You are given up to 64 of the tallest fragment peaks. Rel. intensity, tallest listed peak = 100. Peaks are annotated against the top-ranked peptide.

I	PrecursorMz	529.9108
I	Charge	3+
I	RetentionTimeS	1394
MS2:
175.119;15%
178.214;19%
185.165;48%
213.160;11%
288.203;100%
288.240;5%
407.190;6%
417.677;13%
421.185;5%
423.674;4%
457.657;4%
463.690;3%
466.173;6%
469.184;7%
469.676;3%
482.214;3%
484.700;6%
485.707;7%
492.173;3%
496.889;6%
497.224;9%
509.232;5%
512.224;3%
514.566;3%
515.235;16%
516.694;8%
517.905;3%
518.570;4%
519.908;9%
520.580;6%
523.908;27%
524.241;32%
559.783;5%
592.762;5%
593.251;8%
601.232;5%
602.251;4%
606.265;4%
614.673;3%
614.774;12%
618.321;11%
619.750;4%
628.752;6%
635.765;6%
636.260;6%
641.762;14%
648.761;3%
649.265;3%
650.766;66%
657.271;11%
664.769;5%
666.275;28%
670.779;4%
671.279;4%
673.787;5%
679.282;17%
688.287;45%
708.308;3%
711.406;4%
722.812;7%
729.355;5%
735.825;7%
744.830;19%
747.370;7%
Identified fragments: no assignments
Proposed peptide: unidentified
Neutral mass: 1586.711 Da

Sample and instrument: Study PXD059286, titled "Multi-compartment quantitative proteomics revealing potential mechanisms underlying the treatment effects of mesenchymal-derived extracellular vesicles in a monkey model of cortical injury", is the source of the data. The analysed material came from Macaca mulatta. Recorded for this sample: material: depleted plasma; health: cortical injury of primary motor cortex; time: 14 days after injury (before second infusion). Digested with trypsin. MS instrument: Orbitrap Fusion Lumos | fragmentation: HCD.